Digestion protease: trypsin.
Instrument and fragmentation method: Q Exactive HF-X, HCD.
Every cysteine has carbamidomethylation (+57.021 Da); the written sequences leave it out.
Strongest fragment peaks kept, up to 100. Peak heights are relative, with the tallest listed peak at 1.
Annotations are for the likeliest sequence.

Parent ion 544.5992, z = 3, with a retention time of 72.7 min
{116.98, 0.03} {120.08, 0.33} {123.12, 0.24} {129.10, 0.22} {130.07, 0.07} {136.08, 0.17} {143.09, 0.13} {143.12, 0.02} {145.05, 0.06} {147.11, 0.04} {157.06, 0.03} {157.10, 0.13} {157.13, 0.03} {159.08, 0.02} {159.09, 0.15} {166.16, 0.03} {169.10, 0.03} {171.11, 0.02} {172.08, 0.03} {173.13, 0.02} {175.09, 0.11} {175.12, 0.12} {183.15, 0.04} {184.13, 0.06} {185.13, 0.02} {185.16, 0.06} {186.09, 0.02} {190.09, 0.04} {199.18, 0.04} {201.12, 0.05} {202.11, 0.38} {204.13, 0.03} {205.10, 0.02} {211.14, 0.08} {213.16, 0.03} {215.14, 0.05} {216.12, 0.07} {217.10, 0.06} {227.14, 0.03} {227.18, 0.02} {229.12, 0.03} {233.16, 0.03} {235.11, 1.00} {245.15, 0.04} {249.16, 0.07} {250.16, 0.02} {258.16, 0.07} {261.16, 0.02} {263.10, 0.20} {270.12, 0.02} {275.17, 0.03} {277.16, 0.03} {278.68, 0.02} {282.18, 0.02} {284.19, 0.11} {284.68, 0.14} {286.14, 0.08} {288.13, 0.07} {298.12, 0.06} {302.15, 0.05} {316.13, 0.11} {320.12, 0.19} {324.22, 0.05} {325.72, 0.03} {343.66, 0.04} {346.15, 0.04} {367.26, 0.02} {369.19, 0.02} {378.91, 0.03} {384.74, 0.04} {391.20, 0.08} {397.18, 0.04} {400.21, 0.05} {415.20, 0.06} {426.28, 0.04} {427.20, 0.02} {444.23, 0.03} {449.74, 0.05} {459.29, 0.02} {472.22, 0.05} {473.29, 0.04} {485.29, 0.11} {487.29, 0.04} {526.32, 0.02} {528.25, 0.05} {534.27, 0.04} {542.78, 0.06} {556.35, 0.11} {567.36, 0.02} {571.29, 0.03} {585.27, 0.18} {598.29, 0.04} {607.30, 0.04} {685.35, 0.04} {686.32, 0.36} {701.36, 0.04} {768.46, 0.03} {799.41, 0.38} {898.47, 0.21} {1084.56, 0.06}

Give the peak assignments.
ion	m/z
imm(F)	120.08
internal GV-CO	129.10
internal GV	157.10
internal TG	159.08
imm(W)	159.09
y_1	175.12
internal VI-CO	185.16
internal VE-CO	201.12
internal FG	205.10
internal VI	213.16
internal IT	215.14
internal VE	229.12
a_2	235.11
b_2	263.10
internal EW-CO	288.13
internal EW-H2O	298.12
internal EW	316.13
b_3	320.12
y_6^2+	343.66
y_3	391.20
internal VEW-H2O	397.18
y_7^2+	400.21
internal VEW	415.20
y_8^2+	449.74
internal GVEW	472.22
y_4	528.25
y_9-NH3^2+	534.27
y_9^2+	542.78
y_5	585.27
y_10^2+	607.30
y_12^2+	685.35
y_6	686.32
y_7	799.41
y_8	898.47
y_9	1084.56

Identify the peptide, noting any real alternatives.
DFGVEWVITGHSER
ID confidence: confident, 99%
Probably mixed in: LYPLIYEGQPALAGK/3 at m/z 544.97, with y_1 147.11, y_2 204.13, y_3 275.17, b_2 277.16, y_5 459.29, b_4 487.29, y_6 556.35